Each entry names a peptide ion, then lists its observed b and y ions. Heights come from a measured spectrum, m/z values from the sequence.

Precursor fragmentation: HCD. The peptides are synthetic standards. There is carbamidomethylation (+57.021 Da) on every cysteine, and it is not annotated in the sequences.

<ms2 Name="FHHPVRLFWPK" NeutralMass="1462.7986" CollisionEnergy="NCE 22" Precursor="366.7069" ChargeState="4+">
<peak_mz>147.113 211.600 244.166 285.135 345.528 348.211 393.898 407.554 422.194 423.753 430.245 439.584 444.254 473.287 517.788 521.813 590.343 610.827</peak_mz>
<ab>0.14 0.16 0.10 0.17 0.04 1.00 0.06 0.15 0.25 0.02 0.03 0.75 0.03 0.12 0.09 0.47 0.06 0.14</ab>
<label>"y1" "b3^2" "y2" "b2" "b8^3" "y8^3" "y9^3" "b9^3" "b3" "y6^2" "y3" "y10^3" "b7^2" "y7^2" "b8^2" "y8^2" "y9^2" "b9^2"</label>
</ms2>

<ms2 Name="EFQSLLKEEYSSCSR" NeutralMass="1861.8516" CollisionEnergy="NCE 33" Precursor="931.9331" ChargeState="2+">
<peak_mz>175.119 262.151 277.118 405.177 422.182 492.209 509.214 573.248 596.246 605.293 629.790 686.332 718.377 729.848 759.309 793.878 867.412 888.352 975.515 1017.394 1104.557 1145.489 1258.573 1371.657 1441.685 1458.689 1586.748</peak_mz>
<ab>0.07 0.05 0.08 0.16 0.05 0.18 0.10 0.10 0.22 0.10 0.05 0.03 0.05 0.13 0.30 0.12 0.11 0.46 0.06 1.00 0.03 0.93 0.67 0.17 0.01 0.23 0.01</ab>
<label>"y1" "y2" "b2" "b3" "y3" "b4" "y4" "y9^2" "y5" "b5" "y10^2" "y11^2" "b6" "y12^2" "y6" "y13^2" "y14^2" "y7" "b8" "y8" "b9" "y9" "y10" "y11" "b12" "y12" "y13"</label>
</ms2>

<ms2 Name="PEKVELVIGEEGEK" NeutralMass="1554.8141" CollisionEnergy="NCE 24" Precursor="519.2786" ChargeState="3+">
<peak_mz>147.113 227.103 292.158 324.645 333.177 348.700 355.198 381.187 398.234 430.722 454.266 454.776 462.219 483.287 583.309 591.262 612.330 648.284 665.367 696.393 705.362 729.888 761.368 795.461 860.436</peak_mz>
<ab>0.08 0.04 0.02 0.02 0.05 0.18 0.03 0.50 0.65 0.07 0.03 0.34 0.07 0.03 0.07 0.09 0.05 1.00 0.05 0.15 0.03 0.06 0.62 0.32 0.07</ab>
<label>"y1" "b2" "b5^2" "y6^2" "y3" "b6^2" "b3" "y7^2" "b7^2" "y8^2" "b4" "b8^2" "y4" "b9^2" "b5" "y5" "b11^2" "y6" "y12^2" "b6" "b13^2" "y13^2" "y7" "b7" "y8"</label>
</ms2>

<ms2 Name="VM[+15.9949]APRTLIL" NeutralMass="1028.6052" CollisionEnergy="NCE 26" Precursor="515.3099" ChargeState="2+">
<peak_mz>132.102 245.186 247.111 318.148 336.679 356.739 358.270 392.258 393.221 449.763 465.776 571.302 615.419 672.350 712.472 783.509 785.434 898.518 930.544</peak_mz>
<ab>0.24 0.18 0.33 0.16 0.02 0.01 0.01 0.01 0.57 0.36 0.07 0.02 0.02 0.04 0.44 1.00 0.76 0.44 0.13</ab>
<label>"y1" "y2" "b2" "b3" "b6^2" "y6^2" "y3" "y7^2" "b7^2" "b8^2" "y8^2" "b5" "y5" "b6" "y6" "y7" "b7" "b8" "y8"</label>
</ms2>

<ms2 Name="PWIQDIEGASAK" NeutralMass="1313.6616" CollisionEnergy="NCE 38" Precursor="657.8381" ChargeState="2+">
<peak_mz>147.113 218.150 284.139 305.182 376.219 397.223 433.241 562.283 640.309 675.367 790.394 918.453 1031.537 1217.616</peak_mz>
<ab>0.44 0.15 1.00 0.23 0.09 0.12 0.39 0.24 0.06 0.16 0.17 0.20 0.24 0.06</ab>
<label>"y1" "y2" "b2" "y3" "y4" "b3" "y5" "y6" "b5" "y7" "y8" "y9" "y10" "y11"</label>
</ms2>

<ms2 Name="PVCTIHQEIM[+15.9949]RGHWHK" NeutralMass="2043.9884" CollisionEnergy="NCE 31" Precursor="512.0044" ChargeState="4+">
<peak_mz>147.113 197.128 284.172 354.679 357.159 418.708 458.207 470.251 480.236 483.229 484.238 492.242 540.780 571.291 605.301 607.310 616.963 649.986 669.330 708.350 737.860 788.380 794.402 844.926</peak_mz>
<ab>0.46 0.30 0.15 0.17 0.14 0.10 0.18 0.06 0.05 0.06 0.09 0.23 0.09 0.17 0.26 0.15 1.00 0.40 0.42 0.07 0.21 0.07 0.09 0.09</ab>
<label>"y1" "b2" "y2" "b6^2" "b3" "b7^2" "b4" "y3" "b12^3" "b8^2" "y7^2" "y11^3" "y8^2" "b5" "y9^2" "y4" "y14^3" "y15^3" "y10^2" "b6" "y11^2" "b13^2" "y12^2" "y13^2"</label>
</ms2>

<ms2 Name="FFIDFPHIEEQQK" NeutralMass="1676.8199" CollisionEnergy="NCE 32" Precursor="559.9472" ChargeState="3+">
<peak_mz>147.113 275.171 295.144 403.230 456.233 504.759 523.255 532.273 578.293 635.807 661.315 692.349 765.883 774.399 911.458 1008.511 1155.579 1270.606</peak_mz>
<ab>0.08 0.05 0.30 0.04 0.50 1.00 0.02 0.09 0.33 0.36 0.24 0.68 0.20 0.28 0.21 0.47 0.05 0.09</ab>
<label>"y1" "y2" "b2" "y3" "y7^2" "y8^2" "b4" "y4" "y9^2" "y10^2" "y5" "y11^2" "y12^2" "y6" "y7" "y8" "y9" "y10"</label>
</ms2>

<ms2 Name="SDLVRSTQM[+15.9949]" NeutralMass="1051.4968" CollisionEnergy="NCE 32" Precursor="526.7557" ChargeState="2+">
<peak_mz>166.053 203.066 294.112 316.150 415.219 425.726 571.320 638.293 658.352 737.361 759.400 850.445 887.458 965.472</peak_mz>
<ab>1.00 0.41 0.09 0.38 0.03 0.03 0.24 0.53 0.08 0.59 0.31 0.36 0.62 0.04</ab>
<label>"y1" "b2" "y2" "b3" "b4" "y7^2" "b5" "y5" "b6" "y6" "b7" "y7" "b8" "y8"</label>
</ms2>

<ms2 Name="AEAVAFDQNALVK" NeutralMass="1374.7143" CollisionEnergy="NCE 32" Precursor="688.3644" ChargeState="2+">
<peak_mz>147.113 201.087 246.181 272.124 359.265 371.193 430.302 467.753 544.345 672.404 787.431 934.499 1005.536 1104.605 1175.642</peak_mz>
<ab>0.21 0.75 0.07 1.00 0.07 0.20 0.06 0.03 0.05 0.12 0.25 0.56 0.77 0.17 0.09</ab>
<label>"y1" "b2" "y2" "b3" "y3" "b4" "y4" "y8^2" "y5" "y6" "y7" "y8" "y9" "y10" "y11"</label>
</ms2>

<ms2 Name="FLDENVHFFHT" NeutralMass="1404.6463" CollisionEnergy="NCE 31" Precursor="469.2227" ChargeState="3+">
<peak_mz>120.066 257.124 261.160 344.664 394.198 404.193 451.219 515.741 551.261 573.254 688.320 787.389 901.432 1002.468 1030.474 1145.501</peak_mz>
<ab>0.20 0.61 0.24 0.26 0.13 0.46 0.14 0.11 0.63 0.70 1.00 0.15 0.19 0.17 0.12 0.13</ab>
<label>"y1" "y2" "b2" "y5^2" "y6^2" "y3" "y7^2" "y8^2" "y4" "y9^2" "y5" "y6" "y7" "b8" "y8" "y9"</label>
</ms2>

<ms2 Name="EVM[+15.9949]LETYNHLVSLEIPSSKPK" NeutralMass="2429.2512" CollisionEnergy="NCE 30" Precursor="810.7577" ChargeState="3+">
<peak_mz>147.113 229.118 244.166 322.192 376.154 643.377 756.461 885.504 906.996 971.518 998.588 1028.060 1085.620 1101.577 1184.688</peak_mz>
<ab>0.13 0.18 0.23 0.16 0.17 1.00 0.15 0.23 0.17 0.16 0.06 0.17 0.21 0.07 0.19</ab>
<label>"y1" "b2" "y2" "y6^2" "b3" "y6" "y7" "y8" "y16^2" "y17^2" "y9" "y18^2" "y10" "y19^2" "y11"</label>
</ms2>